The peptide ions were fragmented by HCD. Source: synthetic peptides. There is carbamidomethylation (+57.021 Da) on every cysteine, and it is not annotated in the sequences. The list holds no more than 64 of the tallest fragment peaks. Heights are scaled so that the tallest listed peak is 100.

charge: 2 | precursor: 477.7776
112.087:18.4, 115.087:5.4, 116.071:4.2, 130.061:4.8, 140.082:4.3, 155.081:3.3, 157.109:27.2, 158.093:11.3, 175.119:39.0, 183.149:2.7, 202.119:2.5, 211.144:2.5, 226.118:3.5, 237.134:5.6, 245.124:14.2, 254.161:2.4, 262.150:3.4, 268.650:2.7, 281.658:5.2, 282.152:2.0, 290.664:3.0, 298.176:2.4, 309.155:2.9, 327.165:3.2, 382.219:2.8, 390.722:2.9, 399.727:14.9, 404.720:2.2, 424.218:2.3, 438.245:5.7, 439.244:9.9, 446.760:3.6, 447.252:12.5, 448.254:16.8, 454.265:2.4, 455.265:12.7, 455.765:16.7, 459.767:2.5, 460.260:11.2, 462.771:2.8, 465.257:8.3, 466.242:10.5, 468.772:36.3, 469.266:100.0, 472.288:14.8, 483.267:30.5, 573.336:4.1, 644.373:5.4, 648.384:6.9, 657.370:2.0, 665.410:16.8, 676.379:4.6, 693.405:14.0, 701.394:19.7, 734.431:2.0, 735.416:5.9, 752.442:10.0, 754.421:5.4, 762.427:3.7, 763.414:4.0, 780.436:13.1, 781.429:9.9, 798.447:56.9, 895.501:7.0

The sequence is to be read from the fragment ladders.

Converting the precursor at m/z 477.7776 (2+) to neutral mass gives 953.541 Da.

y series, C-terminal end first, starting from the mass of water plus a proton (19.018):
y1 175.119: +156.101 = R
y2 262.150: +87.031 = S
y4 472.288: +210.138 = perhaps L/I + P (order unknown)
y5 573.336: +101.048 = T
y6 644.373: +71.037 = A
y7 701.394: +57.021 = G
y8 798.447: +97.053 = P
The gap from the last y ion to the whole peptide (MH+) is 156.10, which corresponds to R

For the b series, read from the N-terminus and start from a proton (1.007):
b2 254.161: +253.154 = perhaps P + R (order unknown)
b? 382.219: +128.058 = perhaps Q, or A + G (order unknown)
b? 483.267: +101.048 = T
b? 693.405: +210.138 = perhaps L/I + P (order unknown)
b? 780.436: +87.031 = S
Gap from the last b ion to MH+ - H2O: 156.10 = R

Combined: RPGAT[210.138]SR. These steps give only the mass of each gap.

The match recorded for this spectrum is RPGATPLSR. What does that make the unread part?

210.138 Da is PL, whose residues add up to 210.137.
Whole peptide: calculated 953.541 Da, measured 953.541.

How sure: confident, 99%
Fragment ions:
175.119,y1
262.150,y2
472.288,y4
573.336,y5
644.373,y6
701.394,y7
798.447,y8
399.727,y8 2+
254.161,b2
382.219,b4
483.267,b5
290.664,b6 2+
693.405,b7
780.436,b8
390.722,b8 2+
157.109,y1-H2O
158.093,y1-NH3
245.124,y2-NH3
455.265,y4-NH3
237.134,b2-NH3
465.257,b5-H2O
466.242,b5-NH3
281.658,b6-H2O 2+
282.152,b6-NH3 2+
676.379,b7-NH3
762.427,b8-H2O
763.414,b8-NH3
665.410,a7
752.442,a8
468.772,precursor-H2O 2+
469.266,precursor-NH3 2+
155.081,PG internal
183.149,PL-CO internal
211.144,PL internal
226.118,PGA internal
298.176,PLS internal
327.165,PGAT internal
424.218,PGATP internal
112.087,R-NH3 immonium